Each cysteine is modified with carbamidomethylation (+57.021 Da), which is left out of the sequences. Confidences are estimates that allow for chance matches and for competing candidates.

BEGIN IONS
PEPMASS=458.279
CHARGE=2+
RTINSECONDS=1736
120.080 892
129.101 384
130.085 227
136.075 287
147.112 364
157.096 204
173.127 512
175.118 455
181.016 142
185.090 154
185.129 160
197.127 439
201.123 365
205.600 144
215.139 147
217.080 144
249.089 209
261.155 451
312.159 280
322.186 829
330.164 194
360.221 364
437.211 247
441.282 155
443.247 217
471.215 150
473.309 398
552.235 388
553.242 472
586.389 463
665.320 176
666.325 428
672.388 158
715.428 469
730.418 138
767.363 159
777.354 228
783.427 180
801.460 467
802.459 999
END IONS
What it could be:
  LSEILVNK 99%
Theoretical neutral mass: 914.5437 Da
Explained intensity: 44%
Backbone bonds with an ion: 7 of 7
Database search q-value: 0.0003
Labelled peaks: 129.101 y1-H2O, 130.085 y1-NH3, 147.112 y1, 173.127 a2, 201.123 b2, 217.080 internal-SE, 261.155 y2, 312.159 b3-H2O, 330.164 b3, 360.221 y3, 443.247 b4, 473.309 y4, 586.389 y5, 715.428 y6, 802.459 y7

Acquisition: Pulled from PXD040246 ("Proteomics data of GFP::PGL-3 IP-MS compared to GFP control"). The sample was taken from Caenorhabditis elegans. Conditions of this sample: material: embryos; treatment: heat stress (26 °C); extract: GFP-Trap immunoprecipitation. Proteolysis was carried out with trypsin. Precursors were fragmented using HCD; instrument: Orbitrap Exploris 480.